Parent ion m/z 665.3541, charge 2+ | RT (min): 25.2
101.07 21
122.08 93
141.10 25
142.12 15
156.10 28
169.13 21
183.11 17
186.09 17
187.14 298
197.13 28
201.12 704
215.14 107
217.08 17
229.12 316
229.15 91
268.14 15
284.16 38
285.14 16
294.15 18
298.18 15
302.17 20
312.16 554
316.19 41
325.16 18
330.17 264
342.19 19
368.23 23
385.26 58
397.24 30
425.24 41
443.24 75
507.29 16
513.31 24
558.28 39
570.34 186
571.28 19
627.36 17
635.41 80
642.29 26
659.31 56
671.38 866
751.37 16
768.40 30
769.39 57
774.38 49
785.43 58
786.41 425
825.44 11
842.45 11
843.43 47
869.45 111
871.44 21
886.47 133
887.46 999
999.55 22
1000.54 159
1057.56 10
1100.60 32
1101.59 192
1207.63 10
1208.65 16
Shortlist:
- DITITN(deam)TGQRPL (prob. 99%)
Mods: deamidation on N6; Chemical formula: C56H96N16O21; Calculated monoisotopic mass: 1328.6936 Da; Matched intensity: 85%; Measured neutral mass: 1328.694 Da
Labelled peaks:
229.15 → y_2
385.26 → y_3
513.31 → y_4
570.34 → y_5
671.38 → y_6
786.41 → y_7
887.46 → y_8
1000.54 → y_9
1101.59 → y_10
229.12 → b_2
330.17 → b_3
368.23 → y_3-NH3
768.40 → y_7-H2O
769.39 → y_7-NH3
869.45 → y_8-H2O
312.16 → b_3-H2O
425.24 → b_4-H2O
642.29 → b_6-NH3
201.12 → a_2
302.17 → a_3
186.09 → int GQ
187.14 → int IT-CO
197.13 → int IT-H2O
215.14 → int IT
217.08 → int TN(deam)
298.18 → int TIT-H2O
316.19 → int TIT
342.19 → int GQR
443.24 → int TGQR
101.07 → Q immonium

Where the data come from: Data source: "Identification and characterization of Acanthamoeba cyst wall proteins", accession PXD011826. The sample was prepared from Acanthamoeba castellanii str. Neff. Cysts bead-beaten, cyst walls purified on Percoll gradient and membrane filtration, reduced, alkylated, trypsin or chymotrypsin digestion; C18 nanoUPLC, 2-40% ACN gradient 40 or 90 min, Q Exactive or Q Exactive HF, data-dependent. Conditions of this sample: strain: Neff; material: purified mature cyst walls. Digest: chymotrypsin.